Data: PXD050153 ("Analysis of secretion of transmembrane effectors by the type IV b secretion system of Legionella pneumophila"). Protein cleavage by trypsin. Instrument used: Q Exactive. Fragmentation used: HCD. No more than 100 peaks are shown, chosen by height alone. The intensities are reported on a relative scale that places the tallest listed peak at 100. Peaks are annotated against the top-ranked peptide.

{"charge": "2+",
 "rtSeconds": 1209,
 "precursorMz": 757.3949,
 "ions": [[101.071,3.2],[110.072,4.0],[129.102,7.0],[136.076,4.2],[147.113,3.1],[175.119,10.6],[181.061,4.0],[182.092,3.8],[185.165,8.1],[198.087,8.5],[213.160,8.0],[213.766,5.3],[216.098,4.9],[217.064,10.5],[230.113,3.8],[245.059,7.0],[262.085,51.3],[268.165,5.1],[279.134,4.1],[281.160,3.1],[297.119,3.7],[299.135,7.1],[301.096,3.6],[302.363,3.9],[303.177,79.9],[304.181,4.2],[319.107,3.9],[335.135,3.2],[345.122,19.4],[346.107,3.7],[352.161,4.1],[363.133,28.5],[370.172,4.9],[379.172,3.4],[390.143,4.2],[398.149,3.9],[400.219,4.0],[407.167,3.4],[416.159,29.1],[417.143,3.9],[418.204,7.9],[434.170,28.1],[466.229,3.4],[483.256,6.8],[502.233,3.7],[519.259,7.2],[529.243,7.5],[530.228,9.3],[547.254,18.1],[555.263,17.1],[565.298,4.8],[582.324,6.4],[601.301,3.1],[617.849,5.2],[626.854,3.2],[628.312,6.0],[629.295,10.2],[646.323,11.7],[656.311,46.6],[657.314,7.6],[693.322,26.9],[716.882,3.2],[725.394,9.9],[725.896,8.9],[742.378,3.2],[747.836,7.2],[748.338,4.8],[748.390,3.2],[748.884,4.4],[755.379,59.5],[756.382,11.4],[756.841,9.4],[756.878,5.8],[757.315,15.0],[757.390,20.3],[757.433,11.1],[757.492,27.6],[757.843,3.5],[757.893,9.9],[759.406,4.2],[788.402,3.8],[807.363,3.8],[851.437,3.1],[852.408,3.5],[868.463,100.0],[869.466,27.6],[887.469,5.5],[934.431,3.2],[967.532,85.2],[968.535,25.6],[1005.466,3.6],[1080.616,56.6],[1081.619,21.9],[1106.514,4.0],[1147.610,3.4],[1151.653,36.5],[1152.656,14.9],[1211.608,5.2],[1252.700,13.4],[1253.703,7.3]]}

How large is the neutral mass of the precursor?
1512.775 Da, from (m/z − 1.00728) × 2.

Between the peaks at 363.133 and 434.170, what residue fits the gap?
The peaks are 71.037 apart, matching alanine (A) with residue mass 71.037.

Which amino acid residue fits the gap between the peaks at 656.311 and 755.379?
Here the gap is 99.068, a match for valine (V) with its residue mass of 99.068.

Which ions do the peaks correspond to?
ion	m/z
immonium Q	101.071
immonium H	110.072
y1	175.119
internal LV-28	185.165
b2-64	198.087
internal LV	213.160
internal NT	216.098
b2-17	245.059
b2	262.085
b3-64	299.135
y2	303.177
y2 13C	304.181
a3	335.135
b3-18	345.122
b3-17	346.107
b3	363.133
b4-64	370.172
internal NTAL	400.219
b4-18	416.159
b4-17	417.143
y3	418.204
b4	434.170
b5-64	483.256
a5	519.259
b5-18	529.243
b5-17	530.228
b5	547.254
y4	555.263
b6-64	582.324
y11-18^2	617.849
y11^2	626.854
b6-18	628.312
b6-17	629.295
b6	646.323
y5	656.311
y5 13C	657.314
p-64^2	725.394
p-64^2 13C	725.896
b7-17	742.378
p-18^2	748.390
p-17^2	748.884
y6	755.379
y6 13C	756.382
p^2	757.390
b7	759.406
y7-17	851.437
y7	868.463
y7 13C	869.466
y8	967.532
y8 13C	968.535
y9	1080.616
y9 13C	1081.619
b11-64	1147.610
y10	1151.653
y10 13C	1152.656
b11	1211.608
y11	1252.700
y11 13C	1253.703

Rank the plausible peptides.
  M(+15.99)NTALVIVTHDQR (99%)

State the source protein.
Lipoprotein-releasing system ATP-binding protein LolD (lolD, Q5ZT78), residues 195 to 207.

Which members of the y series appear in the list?
y1, y2, y3, y4, y5, y6, y7, y8, y9, y10 and y11.

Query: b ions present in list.
b2, b3, b4, b5, b6, b7 and b11.